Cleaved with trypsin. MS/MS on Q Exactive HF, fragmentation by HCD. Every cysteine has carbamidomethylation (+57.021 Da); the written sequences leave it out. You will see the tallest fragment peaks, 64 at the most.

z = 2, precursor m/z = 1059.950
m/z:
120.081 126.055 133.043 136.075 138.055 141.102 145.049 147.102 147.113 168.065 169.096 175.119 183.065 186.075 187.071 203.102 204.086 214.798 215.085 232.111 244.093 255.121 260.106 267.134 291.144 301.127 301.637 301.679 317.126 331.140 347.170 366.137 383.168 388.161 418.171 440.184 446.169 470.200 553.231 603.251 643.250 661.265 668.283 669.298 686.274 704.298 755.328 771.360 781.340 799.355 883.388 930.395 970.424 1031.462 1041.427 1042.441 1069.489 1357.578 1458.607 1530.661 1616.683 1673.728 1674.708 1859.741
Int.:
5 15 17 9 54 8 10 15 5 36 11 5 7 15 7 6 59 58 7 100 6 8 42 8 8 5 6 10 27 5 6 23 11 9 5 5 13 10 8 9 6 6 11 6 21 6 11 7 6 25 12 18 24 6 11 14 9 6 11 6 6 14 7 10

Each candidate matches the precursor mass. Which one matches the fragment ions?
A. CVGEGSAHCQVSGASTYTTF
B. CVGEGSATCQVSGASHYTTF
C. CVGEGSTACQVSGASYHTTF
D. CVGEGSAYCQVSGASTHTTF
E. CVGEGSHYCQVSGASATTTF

Answer B: CVGEGSATCQVSGASHYTTF. Matched b and y ions per candidate: 9 for A, 14 for B, 12 for C, 9 for D and 7 for E.

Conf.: 0.99
Fragment assignments:
F immonium	120.081
a1	133.043
Y immonium	136.075
a2	232.111
int. GEG	244.093
b2	260.106
y2	267.134
b3	317.126
int. CQV	388.161
a4	418.171
b4	446.169
b7-18	643.250
b7	661.265
y6	755.328
y8	883.388
y18^2	930.395
y9	970.424
y10	1069.489
y12	1357.578
y13	1458.607
y15	1616.683
y16	1673.728